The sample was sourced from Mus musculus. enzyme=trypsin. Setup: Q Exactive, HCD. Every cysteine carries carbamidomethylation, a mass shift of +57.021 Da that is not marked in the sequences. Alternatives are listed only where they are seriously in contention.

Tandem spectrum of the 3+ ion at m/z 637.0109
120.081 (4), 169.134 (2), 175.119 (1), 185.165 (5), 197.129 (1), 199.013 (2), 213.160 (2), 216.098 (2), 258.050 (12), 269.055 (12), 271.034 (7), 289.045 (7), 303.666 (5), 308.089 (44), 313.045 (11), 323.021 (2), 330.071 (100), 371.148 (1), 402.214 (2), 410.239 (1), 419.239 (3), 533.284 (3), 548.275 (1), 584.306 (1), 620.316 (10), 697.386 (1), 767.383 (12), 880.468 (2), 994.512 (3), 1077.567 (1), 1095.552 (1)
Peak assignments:
175.119,y1
419.239,y3
533.284,y4
620.316,y5
767.383,y6
880.468,y7
994.512,y8
1095.552,y9
213.160,b2
402.214,y3-NH3
410.239,b4-H2O
697.386,b7-H2O
185.165,a2
120.081,Imm-F
Suggested sequence: LVNTLSSVTNLFSNPFR
P(correct): 0.99
Chemical formula: C86H137N23O26; Monoisotopic mass: 1908.0105 Da; Precursor error: +0.2 ppm; Intensity explained: 19%; Cleavages seen: 9 of 16; Source protein: 85/88 kDa calcium-independent phospholipase A2 (Pla2g6, P97819); Measured neutral mass: 1908.011 Da; Residues the ladder does not order: L1-V2, N3-V8, P15-F16